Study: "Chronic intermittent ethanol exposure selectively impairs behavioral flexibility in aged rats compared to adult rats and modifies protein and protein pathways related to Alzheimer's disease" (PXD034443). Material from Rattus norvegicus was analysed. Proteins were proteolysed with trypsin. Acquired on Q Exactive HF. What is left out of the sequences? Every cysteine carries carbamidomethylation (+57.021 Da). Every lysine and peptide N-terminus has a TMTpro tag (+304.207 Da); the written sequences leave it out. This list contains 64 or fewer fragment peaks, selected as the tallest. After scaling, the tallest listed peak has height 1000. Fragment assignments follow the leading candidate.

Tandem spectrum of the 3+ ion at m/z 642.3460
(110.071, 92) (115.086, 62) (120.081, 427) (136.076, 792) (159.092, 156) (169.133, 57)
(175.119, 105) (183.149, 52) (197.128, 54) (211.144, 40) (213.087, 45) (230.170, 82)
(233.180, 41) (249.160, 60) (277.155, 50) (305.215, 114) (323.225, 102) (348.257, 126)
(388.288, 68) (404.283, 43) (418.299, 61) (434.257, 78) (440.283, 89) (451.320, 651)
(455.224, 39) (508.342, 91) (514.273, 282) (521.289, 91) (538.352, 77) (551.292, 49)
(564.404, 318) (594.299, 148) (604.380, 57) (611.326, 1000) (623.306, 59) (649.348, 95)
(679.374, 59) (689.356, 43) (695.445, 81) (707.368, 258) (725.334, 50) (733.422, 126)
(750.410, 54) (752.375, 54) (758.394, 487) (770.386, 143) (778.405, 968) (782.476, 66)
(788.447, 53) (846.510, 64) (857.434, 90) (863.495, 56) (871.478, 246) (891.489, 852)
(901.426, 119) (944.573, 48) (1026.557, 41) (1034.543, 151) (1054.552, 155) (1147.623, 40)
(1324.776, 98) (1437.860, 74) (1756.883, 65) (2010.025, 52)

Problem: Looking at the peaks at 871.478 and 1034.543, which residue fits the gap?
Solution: With a residue mass of 163.063, tyrosine (Y) matches the gap of 163.065.

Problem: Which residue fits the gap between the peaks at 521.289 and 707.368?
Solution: The residue mass of tryptophan (W) is 186.079, which matches the gap of 186.079.

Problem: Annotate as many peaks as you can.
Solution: 611.326: y5, 778.405: b4, 891.489: b5, 136.076: Imm-Y, 758.394: y6, 120.081: Imm-F, 514.273: y4, 707.368: b3, 871.478: y7, 159.092: Imm-W, 1054.552: b6, 1034.543: y8, 594.299: y5-NH3, 305.215: cleaved tag, 175.119: y1, 521.289: b2, 434.257: b1, 249.160: internal-LY-CO, 679.374: a3, 863.495: a5, 750.410: a4, 277.155: internal-LY, 689.356: b3-H2O, 1026.557: a6, 1147.623: y9

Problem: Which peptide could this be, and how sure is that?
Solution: ESWALYLFPPQNR (almost certain, 99%)

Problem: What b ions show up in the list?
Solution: b1, b2, b3, b4, b5 and b6.

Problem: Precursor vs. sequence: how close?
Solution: Compared with the calculated m/z (642.3462), the error amounts to -0.3 ppm.